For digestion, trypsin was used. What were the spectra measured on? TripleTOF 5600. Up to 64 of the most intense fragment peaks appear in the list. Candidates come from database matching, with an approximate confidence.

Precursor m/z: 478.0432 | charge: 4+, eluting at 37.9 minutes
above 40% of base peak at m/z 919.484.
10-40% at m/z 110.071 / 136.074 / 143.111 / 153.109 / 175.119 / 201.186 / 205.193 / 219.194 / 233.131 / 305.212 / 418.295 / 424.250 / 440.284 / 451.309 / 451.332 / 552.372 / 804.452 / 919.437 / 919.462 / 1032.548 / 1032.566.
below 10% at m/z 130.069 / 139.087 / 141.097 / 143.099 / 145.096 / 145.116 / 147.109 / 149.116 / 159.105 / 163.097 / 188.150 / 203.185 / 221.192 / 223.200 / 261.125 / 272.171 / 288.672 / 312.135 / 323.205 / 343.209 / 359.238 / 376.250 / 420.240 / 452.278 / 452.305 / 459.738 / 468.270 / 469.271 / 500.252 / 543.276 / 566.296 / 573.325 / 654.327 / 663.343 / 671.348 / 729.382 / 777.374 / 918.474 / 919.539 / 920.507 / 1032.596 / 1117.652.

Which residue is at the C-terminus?
K = lysine.

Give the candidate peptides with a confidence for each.
(itraq8)-DRLDDIIVLTK(itraq8)
Conf.: firm, 99%

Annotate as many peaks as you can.
288.672 is b2²⁺; 305.212 is tag ion; 420.240 is b1; 552.372 is y2; 573.325 is b7²⁺; 804.452 is b4; 919.484 is b5; 1032.566 is b6